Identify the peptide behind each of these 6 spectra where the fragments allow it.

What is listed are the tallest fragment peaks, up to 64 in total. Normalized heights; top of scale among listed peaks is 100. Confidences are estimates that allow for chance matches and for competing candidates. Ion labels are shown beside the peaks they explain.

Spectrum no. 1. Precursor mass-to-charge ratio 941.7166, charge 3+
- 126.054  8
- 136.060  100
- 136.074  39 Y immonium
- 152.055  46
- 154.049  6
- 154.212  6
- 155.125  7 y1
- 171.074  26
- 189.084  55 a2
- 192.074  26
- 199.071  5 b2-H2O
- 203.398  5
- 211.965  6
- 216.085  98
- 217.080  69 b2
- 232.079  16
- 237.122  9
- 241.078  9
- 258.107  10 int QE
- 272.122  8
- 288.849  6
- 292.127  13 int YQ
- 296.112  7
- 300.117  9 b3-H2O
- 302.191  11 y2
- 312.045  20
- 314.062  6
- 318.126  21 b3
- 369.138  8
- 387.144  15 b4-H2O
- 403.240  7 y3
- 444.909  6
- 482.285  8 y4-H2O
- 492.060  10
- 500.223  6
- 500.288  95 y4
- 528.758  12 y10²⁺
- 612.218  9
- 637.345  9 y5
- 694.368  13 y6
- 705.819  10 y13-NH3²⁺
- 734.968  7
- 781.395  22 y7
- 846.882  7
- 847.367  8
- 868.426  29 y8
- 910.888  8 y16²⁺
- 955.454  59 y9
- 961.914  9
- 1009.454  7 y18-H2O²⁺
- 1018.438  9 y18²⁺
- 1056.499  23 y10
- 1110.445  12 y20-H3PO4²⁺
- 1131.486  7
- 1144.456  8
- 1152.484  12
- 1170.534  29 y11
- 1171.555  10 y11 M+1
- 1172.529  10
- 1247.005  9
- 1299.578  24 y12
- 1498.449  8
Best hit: SETSTS(+79.97)DNTETYQENTSSSGHPTFK(+8.01)
ID confidence: 55%
Lower-ranked matches: SETSTSDNT(+79.97)ETYQENTSSSGHPTFK(+8.01) 15%; SETS(+79.97)TSDNTETYQENTSSSGHPTFK(+8.01) 10%; SETSTSDNTET(+79.97)YQENTSSSGHPTFK(+8.01) 10%
From protein: E3 ubiquitin-protein ligase RNF138 (RNF138, Q8WVD3)
Position in protein: 134-158
Neutral mass: 2822.128 Da

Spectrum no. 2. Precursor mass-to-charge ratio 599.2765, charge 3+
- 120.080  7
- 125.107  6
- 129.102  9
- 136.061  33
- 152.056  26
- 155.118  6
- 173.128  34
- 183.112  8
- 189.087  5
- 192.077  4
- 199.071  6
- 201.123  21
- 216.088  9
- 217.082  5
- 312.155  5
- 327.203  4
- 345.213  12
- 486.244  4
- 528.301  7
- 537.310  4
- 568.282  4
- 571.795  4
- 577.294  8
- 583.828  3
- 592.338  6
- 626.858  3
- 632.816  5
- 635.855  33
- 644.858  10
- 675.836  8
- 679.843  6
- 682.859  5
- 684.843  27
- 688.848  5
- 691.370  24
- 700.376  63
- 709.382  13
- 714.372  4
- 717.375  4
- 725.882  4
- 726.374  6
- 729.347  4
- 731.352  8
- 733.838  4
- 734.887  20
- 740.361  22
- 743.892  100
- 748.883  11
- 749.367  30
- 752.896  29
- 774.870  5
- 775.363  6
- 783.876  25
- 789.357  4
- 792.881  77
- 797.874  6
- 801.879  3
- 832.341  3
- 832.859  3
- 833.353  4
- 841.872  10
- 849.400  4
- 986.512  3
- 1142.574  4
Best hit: no confident match
Neutral mass: 1794.808 Da

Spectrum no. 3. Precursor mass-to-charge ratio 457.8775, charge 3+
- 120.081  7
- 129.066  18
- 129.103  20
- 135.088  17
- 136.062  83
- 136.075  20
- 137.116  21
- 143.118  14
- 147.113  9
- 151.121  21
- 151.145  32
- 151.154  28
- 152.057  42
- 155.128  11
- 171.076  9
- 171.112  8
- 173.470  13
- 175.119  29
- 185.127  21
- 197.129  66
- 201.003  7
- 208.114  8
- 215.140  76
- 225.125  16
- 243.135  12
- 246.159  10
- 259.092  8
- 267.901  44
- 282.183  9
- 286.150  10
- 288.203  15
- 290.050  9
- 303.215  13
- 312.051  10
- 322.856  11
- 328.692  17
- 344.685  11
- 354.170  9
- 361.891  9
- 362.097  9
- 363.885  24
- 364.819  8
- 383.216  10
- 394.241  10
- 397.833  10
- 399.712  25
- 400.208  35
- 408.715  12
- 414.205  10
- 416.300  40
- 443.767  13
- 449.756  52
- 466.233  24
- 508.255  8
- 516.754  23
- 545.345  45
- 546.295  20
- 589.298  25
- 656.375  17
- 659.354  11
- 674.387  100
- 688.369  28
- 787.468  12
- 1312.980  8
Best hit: none found
Neutral mass: 1370.611 Da

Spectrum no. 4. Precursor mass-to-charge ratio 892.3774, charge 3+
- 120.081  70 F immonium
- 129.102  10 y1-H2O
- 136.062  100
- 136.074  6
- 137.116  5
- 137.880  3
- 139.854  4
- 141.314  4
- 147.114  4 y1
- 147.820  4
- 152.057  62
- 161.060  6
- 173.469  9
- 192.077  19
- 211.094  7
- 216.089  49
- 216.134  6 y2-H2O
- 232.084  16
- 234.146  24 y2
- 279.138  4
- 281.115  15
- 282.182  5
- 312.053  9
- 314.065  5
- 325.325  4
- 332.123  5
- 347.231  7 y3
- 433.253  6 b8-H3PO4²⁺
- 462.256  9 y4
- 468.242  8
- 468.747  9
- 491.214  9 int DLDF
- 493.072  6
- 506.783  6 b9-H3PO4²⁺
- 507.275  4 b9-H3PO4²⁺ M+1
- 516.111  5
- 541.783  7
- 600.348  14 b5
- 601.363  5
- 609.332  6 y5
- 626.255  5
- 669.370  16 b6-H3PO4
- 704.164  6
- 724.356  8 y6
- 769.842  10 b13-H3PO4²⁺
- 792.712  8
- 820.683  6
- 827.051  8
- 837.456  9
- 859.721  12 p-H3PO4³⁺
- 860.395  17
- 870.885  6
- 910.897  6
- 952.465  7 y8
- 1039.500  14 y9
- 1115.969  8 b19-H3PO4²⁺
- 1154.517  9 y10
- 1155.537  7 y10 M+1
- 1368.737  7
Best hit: SDLRKS(+79.97)PVFS(+79.97)DEDSDLDFDISK
ID confidence: 95%
Mods: phosphorylation on S6 and phosphorylation on S10
Share of listed intensity explained: 36%
Bonds covered: 10 of 21
From protein: U3 small nucleolar ribonucleoprotein protein MPP10 (MPHOSPH10, O00566)
Position in protein: 158-179
Neutral mass: 2674.110 Da

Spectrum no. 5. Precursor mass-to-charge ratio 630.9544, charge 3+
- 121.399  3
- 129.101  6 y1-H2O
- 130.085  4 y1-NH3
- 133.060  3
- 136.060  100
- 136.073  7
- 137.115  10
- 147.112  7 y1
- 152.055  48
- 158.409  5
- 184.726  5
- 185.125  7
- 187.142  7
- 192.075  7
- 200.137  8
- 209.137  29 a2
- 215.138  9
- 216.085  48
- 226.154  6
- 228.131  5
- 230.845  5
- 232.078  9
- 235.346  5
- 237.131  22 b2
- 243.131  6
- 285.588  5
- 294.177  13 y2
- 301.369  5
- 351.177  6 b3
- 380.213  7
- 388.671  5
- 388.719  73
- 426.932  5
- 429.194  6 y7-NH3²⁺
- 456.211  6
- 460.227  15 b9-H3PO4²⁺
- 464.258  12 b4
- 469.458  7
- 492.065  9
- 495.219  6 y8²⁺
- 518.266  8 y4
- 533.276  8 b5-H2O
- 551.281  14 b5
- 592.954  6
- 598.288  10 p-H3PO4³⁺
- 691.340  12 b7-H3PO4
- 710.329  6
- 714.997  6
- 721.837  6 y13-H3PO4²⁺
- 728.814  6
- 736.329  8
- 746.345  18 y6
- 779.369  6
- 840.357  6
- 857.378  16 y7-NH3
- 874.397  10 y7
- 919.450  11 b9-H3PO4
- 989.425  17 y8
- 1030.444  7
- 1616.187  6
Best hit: HVNLSAS(+79.97)LDQNNSHFK
ID confidence: 85%
Lower-ranked matches: HVNLS(+79.97)ASLDQNNSHFK 10%
Mods: phosphorylation on S7
Share of listed intensity explained: 35%
Bonds covered: 10 of 15
From protein: Centrosome-associated protein ALMS1 (ALMS1, Q8TCU4)
Position in protein: 2626-2641
Neutral mass: 1889.841 Da

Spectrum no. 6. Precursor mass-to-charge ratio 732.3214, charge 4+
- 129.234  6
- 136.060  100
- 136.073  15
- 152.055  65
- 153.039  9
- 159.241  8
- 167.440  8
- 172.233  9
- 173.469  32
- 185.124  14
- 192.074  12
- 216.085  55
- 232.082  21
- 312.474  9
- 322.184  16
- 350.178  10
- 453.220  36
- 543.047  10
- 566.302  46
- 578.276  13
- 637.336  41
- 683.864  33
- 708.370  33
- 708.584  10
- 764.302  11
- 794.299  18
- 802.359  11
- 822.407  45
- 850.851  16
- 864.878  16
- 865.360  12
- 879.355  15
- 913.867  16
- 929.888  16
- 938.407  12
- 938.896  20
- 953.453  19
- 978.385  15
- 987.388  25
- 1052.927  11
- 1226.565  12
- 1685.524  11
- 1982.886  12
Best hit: no reliable match
Neutral mass: 2925.256 Da

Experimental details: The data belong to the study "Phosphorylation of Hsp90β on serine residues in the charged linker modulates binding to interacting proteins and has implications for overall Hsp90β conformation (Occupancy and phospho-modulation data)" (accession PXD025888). In terms of species, the sample is from Homo sapiens. What were the spectra measured on? Orbitrap Fusion.